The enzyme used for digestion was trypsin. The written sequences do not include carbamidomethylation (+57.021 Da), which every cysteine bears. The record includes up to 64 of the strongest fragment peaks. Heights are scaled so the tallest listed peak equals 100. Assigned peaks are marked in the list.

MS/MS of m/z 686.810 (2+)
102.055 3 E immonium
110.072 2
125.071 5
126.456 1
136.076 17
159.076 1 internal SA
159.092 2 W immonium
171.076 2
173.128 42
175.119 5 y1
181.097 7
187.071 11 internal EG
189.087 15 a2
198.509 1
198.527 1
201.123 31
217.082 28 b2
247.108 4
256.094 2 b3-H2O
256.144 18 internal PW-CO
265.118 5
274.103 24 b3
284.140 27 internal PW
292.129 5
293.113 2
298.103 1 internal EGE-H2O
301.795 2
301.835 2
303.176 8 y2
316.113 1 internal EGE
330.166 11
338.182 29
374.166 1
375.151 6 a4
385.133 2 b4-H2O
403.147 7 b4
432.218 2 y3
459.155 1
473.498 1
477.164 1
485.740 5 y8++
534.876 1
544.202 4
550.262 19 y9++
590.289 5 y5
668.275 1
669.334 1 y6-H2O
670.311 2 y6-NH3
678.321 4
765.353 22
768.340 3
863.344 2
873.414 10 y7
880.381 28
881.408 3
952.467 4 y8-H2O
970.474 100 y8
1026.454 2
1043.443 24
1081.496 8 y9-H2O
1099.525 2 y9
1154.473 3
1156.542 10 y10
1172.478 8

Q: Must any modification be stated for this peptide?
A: None to report.

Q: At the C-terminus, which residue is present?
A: R = arginine.

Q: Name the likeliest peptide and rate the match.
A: SEGEPWPSAEQR
ID confidence: 0.99

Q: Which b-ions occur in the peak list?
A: b2, b3 and b4.

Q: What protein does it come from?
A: Uncharacterized protein (SMACR_01469, A0A8S8ZTA1), residues 270 to 281.